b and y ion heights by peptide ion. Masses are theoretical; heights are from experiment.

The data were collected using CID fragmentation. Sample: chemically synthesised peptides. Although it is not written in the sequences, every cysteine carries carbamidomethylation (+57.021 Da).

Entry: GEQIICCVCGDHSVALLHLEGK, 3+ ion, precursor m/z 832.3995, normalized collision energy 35
315.13, 0.08 <b3>
348.71, 0.01 <y6(2+)>
428.21, 0.08 <b4>
446.26, 0.02 <y4>
490.30, 0.02 <y9(2+)>
541.30, 0.07 <b5>
583.32, 0.05 <y5>
602.35, 0.13 <y11(2+)>
659.86, 0.02 <y12(2+)>
688.37, 0.08 <y13(2+)>
696.40, 0.04 <y6>
701.33, 0.06 <b6>
715.29, 0.02 <b12(2+)>
758.80, 0.04 <b13(2+)>
768.39, 0.17 <y14(2+)>
808.34, 0.03 <b14(2+)>
809.49, 0.06 <y7>
817.92, 0.09 <y15(2+)>
861.36, 0.01 <b7>
880.53, 0.07 <y8>
897.93, 0.22 <y16(2+)>
900.40, 0.02 <b16(2+)>
956.94, 0.02 <b17(2+)>
960.43, 0.04 <b8>
977.95, 1.00 <y17(2+)>
979.59, 0.02 <y9>
1025.47, 0.08 <b18(2+)>
1034.49, 0.88 <y18(2+)>
1082.01, 0.03 <b19(2+)>
1091.03, 0.19 <y19(2+)>
1120.46, 0.02 <b9>
1146.53, 0.12 <b20(2+)>
1155.06, 0.09 <y20(2+)>
1203.68, 0.01 <y11>

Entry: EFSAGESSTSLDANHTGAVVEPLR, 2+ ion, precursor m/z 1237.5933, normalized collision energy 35
385.26, 0.22 <y3>
514.30, 0.19 <y4>
613.37, 0.21 <y5>
621.25, 0.02 <b6>
689.86, 0.08 <y13(2+)>
708.28, 0.02 <b7>
712.44, 0.23 <y6>
746.40, 0.01 <y14(2+)>
783.47, 0.11 <y7>
789.92, 0.03 <y15(2+)>
795.32, 0.01 <b8>
840.49, 0.56 <y8>
883.96, 0.06 <y17(2+)>
896.36, 0.02 <b9>
927.47, 0.31 <y18(2+)>
941.54, 0.62 <y9>
983.40, 0.06 <b10>
991.99, 0.05 <y19(2+)>
1020.50, 0.22 <y20(2+)>
1056.02, 0.18 <y21(2+)>
1078.60, 0.54 <y10>
1096.48, 0.03 <b11>
1099.54, 0.38 <y22(2+)>
1173.07, 0.20 <y23(2+)>
1192.64, 0.38 <y11>
1211.51, 0.22 <b12>
1263.68, 1.00 <y12>
1282.54, 0.02 <b13>
1378.71, 0.60 <y13>
1396.59, 0.02 <b14>
1491.79, 0.22 <y14>
1533.65, 0.15 <b15>
1578.82, 0.31 <y15>
1634.69, 0.14 <b16>
1679.87, 0.18 <y16>
1691.71, 0.04 <b17>
1762.75, 0.11 <b18>
1766.90, 0.11 <y17>
1853.94, 0.11 <y18>
1861.82, 0.10 <b19>
1960.89, 0.12 <b20>

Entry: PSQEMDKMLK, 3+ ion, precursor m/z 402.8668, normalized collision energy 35
147.11, 0.15 <y1>
185.09, 0.06 <b2>
260.20, 0.12 <y2>
313.15, 0.03 <b3>
317.68, 0.05 <y5(2+)>
383.20, 0.38 <y6(2+)>
391.24, 0.25 <y3>
442.19, 0.26 <b4>
447.72, 0.06 <y7(2+)>
474.20, 0.07 <b8(2+)>
511.75, 0.17 <y8(2+)>
519.33, 0.10 <y4>
530.74, 0.11 <b9(2+)>
555.27, 1.00 <y9(2+)>
573.23, 0.05 <b5>
634.36, 0.15 <y5>
688.26, 0.14 <b6>
765.40, 0.05 <y6>
816.36, 0.03 <b7>
894.44, 0.06 <y7>
947.40, 0.05 <b8>